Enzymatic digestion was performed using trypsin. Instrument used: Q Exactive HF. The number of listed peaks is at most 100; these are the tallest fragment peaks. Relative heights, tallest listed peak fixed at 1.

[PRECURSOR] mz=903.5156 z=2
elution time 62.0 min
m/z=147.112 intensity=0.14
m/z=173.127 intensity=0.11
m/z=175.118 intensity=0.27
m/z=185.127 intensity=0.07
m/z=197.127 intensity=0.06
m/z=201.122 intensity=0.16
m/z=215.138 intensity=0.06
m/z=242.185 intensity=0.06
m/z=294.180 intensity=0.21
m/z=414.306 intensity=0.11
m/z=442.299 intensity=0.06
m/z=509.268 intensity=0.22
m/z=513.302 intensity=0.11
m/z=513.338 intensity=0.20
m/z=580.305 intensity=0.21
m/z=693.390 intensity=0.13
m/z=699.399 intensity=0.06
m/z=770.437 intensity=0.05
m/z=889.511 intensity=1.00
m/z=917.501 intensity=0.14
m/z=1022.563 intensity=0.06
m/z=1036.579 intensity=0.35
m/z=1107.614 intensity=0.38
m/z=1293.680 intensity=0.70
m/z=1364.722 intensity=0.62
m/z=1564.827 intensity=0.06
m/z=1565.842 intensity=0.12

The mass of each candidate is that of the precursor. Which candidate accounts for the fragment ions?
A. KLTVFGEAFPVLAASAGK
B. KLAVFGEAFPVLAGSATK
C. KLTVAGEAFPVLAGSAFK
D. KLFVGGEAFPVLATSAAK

C = KLTVAGEAFPVLAGSAFK. The matched b and y ions number 5 for A, 3 for B, 17 for C and 3 for D.

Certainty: 99%
Ion assignments:
y1	147.112
y2	294.180
y5	509.268
y6	580.305
y7	693.390
y9	889.511
y10	1036.579
y11	1107.614
y13	1293.680
y14	1364.722
y16	1564.827
b2	242.185
b4	442.299
b5	513.338
b7	699.399
b8	770.437
b9	917.501
a4	414.306
internal TV-CO	173.127
internal LA	185.127
internal PV	197.127
internal TV	201.122
internal LT	215.138